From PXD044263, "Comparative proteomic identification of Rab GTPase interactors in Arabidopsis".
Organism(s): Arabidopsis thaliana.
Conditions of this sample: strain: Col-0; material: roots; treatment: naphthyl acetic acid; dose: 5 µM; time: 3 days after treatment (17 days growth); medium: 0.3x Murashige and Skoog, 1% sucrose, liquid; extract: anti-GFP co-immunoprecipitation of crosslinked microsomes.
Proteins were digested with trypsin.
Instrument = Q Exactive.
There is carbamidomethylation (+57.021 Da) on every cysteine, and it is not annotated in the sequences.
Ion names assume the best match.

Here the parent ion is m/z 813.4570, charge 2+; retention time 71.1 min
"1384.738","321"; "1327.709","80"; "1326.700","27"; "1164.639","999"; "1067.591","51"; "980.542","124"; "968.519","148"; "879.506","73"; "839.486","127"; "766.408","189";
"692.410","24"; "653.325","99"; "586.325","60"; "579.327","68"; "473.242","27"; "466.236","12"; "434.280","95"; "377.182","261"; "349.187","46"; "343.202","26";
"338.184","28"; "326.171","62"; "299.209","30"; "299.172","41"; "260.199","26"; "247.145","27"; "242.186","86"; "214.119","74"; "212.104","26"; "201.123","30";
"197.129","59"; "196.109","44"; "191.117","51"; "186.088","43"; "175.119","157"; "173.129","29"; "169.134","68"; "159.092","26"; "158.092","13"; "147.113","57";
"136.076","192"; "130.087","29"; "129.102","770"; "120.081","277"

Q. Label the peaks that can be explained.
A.
175.119 → y1
338.184 → y2
466.236 → y3
579.327 → y4
692.410 → y5
839.486 → y6
968.519 → y7
1067.591 → y8
1164.639 → y9
1327.709 → y10
1384.738 → y11
242.186 → b2
299.209 → b3
158.092 → y1-NH3
169.134 → int(PV-CO)
197.129 → int(PV)
326.171 → int(PVE)
349.187 → int(KGY)
473.242 → int(PVEF)
586.325 → int(PVEFL)
120.081 → F immonium
136.076 → Y immonium

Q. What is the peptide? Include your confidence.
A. LKGYPVEFLIQYR, firm, 99%

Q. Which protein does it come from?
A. NADH dehydrogenase [ubiquinone] 1 alpha subcomplex subunit 9, mitochondrial (At2g20360, Q9SK66), residues 370 to 382.

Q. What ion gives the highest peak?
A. Peak at m/z 1164.639, assigned y9: the last 9 residues (PVEFLIQYR), charge 1+.

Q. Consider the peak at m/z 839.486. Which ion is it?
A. The signal at m/z 839.486 is annotated y6: the last 6 residues (FLIQYR), charge 1+.

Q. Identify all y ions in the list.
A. y1, y2, y3, y4, y5, y6, y7, y8, y9, y10 and y11.